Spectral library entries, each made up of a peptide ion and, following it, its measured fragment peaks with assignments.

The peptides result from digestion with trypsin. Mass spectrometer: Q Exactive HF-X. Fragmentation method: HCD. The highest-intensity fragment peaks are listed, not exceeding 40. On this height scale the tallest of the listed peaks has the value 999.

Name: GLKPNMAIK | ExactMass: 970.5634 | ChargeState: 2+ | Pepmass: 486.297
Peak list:
129.104=999 (y1-H2O), 130.088=106 (y1-NH3), 143.120=548 (a2), 147.115=165 (y1), 169.099=48,
171.115=244 (b2), 171.151=452, 175.121=49, 187.110=81, 199.147=260,
212.106=58, 215.105=191, 228.137=47, 242.153=46, 248.163=64,
286.144=84, 311.175=53, 343.147=59 (internal-PNM), 345.217=177, 371.244=89,
401.242=146 (y7^2), 413.219=62, 414.184=154 (internal-PNMA), 446.266=63, 527.271=70 (internal-PNMAI),
546.330=87, 571.363=126, 616.376=144, 642.402=76, 655.367=47,
657.367=55, 673.378=617 (y6), 687.411=94, 712.391=51 (b7), 729.434=145,
758.452=160, 773.461=415, 800.472=282, 872.532=50, 873.480=128
ID confidence: 99%